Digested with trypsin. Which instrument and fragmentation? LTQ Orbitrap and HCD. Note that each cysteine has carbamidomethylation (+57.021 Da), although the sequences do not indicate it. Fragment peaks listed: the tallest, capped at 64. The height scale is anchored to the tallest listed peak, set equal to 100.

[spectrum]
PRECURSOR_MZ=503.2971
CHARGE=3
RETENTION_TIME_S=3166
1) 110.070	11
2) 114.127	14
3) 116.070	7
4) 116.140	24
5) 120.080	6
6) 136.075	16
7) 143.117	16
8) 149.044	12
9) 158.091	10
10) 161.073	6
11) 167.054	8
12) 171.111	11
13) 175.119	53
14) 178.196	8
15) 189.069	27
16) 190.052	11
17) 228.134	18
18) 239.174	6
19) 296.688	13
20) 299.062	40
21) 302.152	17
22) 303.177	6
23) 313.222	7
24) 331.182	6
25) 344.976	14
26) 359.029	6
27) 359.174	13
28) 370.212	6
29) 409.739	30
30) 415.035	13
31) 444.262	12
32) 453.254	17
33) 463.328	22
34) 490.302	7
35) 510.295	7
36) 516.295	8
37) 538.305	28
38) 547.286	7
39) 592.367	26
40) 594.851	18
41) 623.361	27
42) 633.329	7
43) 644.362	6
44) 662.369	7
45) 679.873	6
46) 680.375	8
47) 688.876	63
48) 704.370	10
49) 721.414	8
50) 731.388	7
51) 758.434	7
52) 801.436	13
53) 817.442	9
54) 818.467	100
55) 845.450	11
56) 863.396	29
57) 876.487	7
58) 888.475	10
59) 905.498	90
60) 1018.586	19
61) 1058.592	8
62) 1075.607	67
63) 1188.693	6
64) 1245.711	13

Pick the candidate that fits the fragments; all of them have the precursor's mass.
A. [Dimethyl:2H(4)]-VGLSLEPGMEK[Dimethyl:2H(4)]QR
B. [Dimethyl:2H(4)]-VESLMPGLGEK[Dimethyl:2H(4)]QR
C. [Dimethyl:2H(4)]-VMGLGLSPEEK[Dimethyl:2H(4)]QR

Selected: C, [Dimethyl:2H(4)]-VMGLGLSPEEK[Dimethyl:2H(4)]QR.

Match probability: 0.90
Fragment matches: 175.12 y1; 303.18 y2; 463.33 y3; 592.37 y4; 296.69 y4++; 721.41 y5; 818.47 y6; 409.74 y6++; 905.50 y7; 453.25 y7++; 1018.59 y8; 1075.61 y9; 538.31 y9++; 1188.69 y10; 594.85 y10++; 1245.71 y11; 623.36 y11++; 688.88 y12++; 490.30 b5; 158.09 y1-NH3; 801.44 y6-NH3; 888.48 y7-NH3; 1058.59 y9-NH3; 679.87 y12-H2O++; 680.38 y12-NH3++; 143.12 int(GL-CO); 161.07 int(MG-CO); 171.11 int(GL); 189.07 int(MG); 228.13 int(GLG); 302.15 int(MGL); 359.17 int(MGLG); 516.30 int(PEEK[Dimethyl:2H(4)])